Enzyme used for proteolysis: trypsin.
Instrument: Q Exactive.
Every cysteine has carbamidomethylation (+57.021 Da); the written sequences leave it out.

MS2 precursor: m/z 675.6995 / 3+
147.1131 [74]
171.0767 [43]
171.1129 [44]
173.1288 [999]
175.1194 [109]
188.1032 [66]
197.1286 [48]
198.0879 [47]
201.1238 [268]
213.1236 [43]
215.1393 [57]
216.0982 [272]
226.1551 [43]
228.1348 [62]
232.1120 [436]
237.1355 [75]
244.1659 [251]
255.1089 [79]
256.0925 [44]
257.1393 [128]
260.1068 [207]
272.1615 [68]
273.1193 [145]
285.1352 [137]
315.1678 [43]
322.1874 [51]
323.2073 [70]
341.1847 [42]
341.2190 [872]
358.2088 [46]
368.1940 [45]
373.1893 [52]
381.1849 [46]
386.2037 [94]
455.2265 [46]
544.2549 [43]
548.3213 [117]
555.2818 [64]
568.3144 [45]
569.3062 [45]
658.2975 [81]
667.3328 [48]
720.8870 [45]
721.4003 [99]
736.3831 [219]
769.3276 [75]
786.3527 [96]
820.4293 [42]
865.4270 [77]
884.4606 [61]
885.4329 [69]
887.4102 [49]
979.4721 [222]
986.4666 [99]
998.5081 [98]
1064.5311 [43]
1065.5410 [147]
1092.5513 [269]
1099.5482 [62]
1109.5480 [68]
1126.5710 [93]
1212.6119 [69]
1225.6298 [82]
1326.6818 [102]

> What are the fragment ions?
y1 +K 147.1131
y2 +P 244.1659
y3 +P 341.2190
y3^2+ 171.1129
y7 721.4003
y8 +Y 884.4606
y9 +N 998.5081
y10 +Q 1126.5710
y11 +V 1225.6298
y12 +T 1326.6818
b2 +SL 201.1238
b3 +N 315.1678
y2-18 226.1551
y3-18 323.2073
y10-17 1109.5480
b5-18 455.2265
b6-18 568.3144
a2 173.1288
NT-28 internal 188.1032
VP internal 197.1286
NT-18 internal 198.0879
IT internal 215.1393
NT internal 216.0982
LN internal 228.1348
HV internal 237.1355
NTG-18 internal 255.1089
TGI internal 272.1615
NTG internal 273.1193
LNTG internal 386.2037

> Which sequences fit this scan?
SLNTGIITVQNYGSHVPPK
P(correct): 99%
Other possibilities: none in contention